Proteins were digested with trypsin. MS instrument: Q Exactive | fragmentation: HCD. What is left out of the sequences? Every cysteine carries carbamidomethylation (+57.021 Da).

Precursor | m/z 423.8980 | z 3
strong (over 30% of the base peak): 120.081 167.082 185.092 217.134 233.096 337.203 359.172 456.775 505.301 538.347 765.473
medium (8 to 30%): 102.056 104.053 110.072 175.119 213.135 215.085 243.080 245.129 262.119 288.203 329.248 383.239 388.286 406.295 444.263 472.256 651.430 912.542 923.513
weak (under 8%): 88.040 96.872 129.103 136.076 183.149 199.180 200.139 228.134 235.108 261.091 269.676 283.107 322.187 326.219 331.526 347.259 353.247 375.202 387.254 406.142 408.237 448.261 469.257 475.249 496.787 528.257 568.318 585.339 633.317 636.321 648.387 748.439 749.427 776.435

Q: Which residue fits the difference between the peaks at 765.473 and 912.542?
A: Measured gap 147.069 versus residue mass 147.068: a match to phenylalanine (F).

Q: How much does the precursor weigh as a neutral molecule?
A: Take the m/z, subtract 1.00728, multiply what remains by 3, and you get 1268.672 Da.

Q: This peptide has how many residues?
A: Residue count: 10.

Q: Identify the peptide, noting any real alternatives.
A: EMPFNLIHLR
Assignment confidence: 99%

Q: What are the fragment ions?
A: {"y1 +R": 175.12, "y2 +L": 288.20, "y3^2 +H": 213.14, "y4 +I": 538.35, "y4^2": 269.68, "y5 +L": 651.43, "y5^2": 326.22, "y6 +N": 765.47, "y6^2": 383.24, "y7 +F": 912.54, "y7^2": 456.78, "y8^2 +P": 505.30, "y8^3": 337.20, "b2 +EM": 261.09, "y3-NH3": 408.24, "y7-NH3^2": 448.26, "y8-NH3^2": 496.79, "b2-H2O": 243.08, "a1": 102.06, "a2": 233.10, "int. NL-CO": 200.14, "int. PF-CO": 217.13, "int. NL": 228.13, "int. PF": 245.13, "int. FN": 262.12, "int. PFN": 359.17, "int. FNL": 375.20, "int. PFNL": 472.26, "int. PFNLI": 585.34, "immonium M": 104.05, "immonium H": 110.07, "immonium F": 120.08}